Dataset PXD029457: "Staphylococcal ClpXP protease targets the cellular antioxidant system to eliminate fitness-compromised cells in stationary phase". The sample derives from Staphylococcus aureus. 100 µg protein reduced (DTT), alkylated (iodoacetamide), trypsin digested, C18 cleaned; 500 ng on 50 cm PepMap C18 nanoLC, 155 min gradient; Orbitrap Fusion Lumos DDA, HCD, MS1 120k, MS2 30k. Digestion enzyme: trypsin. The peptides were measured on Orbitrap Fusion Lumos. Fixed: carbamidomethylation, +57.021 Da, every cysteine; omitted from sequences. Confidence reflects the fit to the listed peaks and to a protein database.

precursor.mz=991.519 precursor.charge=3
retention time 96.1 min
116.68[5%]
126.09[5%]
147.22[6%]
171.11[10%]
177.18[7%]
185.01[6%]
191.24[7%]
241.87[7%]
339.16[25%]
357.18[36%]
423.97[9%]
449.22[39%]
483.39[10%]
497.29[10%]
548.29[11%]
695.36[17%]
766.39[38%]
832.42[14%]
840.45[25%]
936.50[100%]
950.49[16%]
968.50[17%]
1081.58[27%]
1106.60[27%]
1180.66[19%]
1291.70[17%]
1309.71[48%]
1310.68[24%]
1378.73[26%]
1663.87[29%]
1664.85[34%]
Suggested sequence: EGK(ac)IKPGDTIVEPTSGNTGIGLAFVCAAK
Chance of being right: 40%
Other contenders: -
Observed mass: 2971.535 Da
Annotation:
ion	m/z
imm. K(ac)-NH3	126.09
internal GI	171.11
b3-H2O+	339.16
b3+	357.18
y4+	449.22
y5+	548.29
y6+	695.36
y7+	766.39
y17++	832.42
y9+	936.50
b9-H2O+	950.49
b9+	968.50
b10+	1081.58
y11+	1106.60
b11+	1180.66
b12-H2O+	1291.70
b12+	1309.71
y14+	1378.73
y17+	1663.87